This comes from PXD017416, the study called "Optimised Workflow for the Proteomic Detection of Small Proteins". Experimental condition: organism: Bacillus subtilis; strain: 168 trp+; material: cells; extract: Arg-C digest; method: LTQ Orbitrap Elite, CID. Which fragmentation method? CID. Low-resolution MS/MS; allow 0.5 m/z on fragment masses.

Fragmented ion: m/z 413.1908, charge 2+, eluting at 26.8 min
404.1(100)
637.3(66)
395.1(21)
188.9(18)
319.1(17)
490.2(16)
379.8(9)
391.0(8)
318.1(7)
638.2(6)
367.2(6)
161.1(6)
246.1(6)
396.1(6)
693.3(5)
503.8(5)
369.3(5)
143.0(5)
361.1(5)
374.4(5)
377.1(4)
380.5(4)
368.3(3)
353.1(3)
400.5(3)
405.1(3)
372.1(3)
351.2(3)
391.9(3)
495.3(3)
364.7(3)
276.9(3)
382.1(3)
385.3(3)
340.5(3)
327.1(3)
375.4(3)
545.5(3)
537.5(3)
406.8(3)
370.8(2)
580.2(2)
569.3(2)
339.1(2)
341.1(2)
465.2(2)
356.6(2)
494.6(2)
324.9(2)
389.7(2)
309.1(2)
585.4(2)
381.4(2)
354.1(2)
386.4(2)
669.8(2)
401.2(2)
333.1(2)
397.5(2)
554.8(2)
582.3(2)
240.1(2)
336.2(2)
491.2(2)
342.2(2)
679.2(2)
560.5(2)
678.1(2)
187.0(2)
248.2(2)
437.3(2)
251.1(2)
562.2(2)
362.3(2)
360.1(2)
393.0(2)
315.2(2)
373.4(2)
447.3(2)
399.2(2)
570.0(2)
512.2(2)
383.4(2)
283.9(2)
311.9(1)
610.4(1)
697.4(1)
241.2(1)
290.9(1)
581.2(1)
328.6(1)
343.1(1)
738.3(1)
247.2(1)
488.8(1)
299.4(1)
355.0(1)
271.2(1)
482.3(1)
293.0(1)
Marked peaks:
246.1: y2 +AR
361.1: y3 +D
490.2: y4 +E
637.3: y5 +F
319.1: y5^2
188.9: b2 +ST
465.2: b4 +FE
580.2: b5 +D
318.1: b3-H2O
161.1: a2
404.1: parent-H2O^2
491.2: y4 iso1
638.2: y5 iso1
Likeliest peptide: STFEDAR (probable)
Modified residues: none
Formula: C34H52N10O14
Calculated monoisotopic mass: 824.3664 Da
Intensity explained: 52%
Cleavages seen: 4 of 6
Observed mass: 824.367 Da
Peptide ends: one end was not made by the enzyme
Residues whose order the peaks leave open: S1-T2, A6-R7